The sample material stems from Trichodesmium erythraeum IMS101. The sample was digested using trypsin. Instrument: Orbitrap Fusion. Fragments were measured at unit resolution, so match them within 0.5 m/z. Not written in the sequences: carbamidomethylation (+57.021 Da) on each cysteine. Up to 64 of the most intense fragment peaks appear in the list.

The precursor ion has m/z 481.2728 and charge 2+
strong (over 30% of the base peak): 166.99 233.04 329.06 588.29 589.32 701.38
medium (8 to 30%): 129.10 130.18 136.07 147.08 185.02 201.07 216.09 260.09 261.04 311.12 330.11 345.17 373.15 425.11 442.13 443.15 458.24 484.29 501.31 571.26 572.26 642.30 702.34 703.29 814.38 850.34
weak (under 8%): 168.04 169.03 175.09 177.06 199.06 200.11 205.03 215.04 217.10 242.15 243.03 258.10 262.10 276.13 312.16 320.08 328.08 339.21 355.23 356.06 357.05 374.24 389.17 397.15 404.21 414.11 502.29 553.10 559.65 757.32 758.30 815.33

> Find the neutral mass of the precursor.
960.531 Da, obtained as 2 × (m/z − 1.00728).

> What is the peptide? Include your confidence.
* EMISQLLK	0.99

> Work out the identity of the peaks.
129.10 y1-H2O, 147.08 y1, 233.04 a2, 242.15 y2-H2O, 243.03 b2-H2O, 260.09 y2, 261.04 b2, 355.23 y3-H2O, 356.06 b3-H2O, 373.15 y3, 484.29 y4-NH3, 501.31 y4, 571.26 y5-NH3 or b5-H2O, 588.29 y5, 589.32 y5 isotope, 701.38 y6, 814.38 y7-H2O

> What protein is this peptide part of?
Response regulator receiver protein (Tery_3248, Q10ZG2), residues 15 to 22.

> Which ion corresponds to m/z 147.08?
Peak at m/z 147.08, assigned y1: the last residue (K), charge 1+.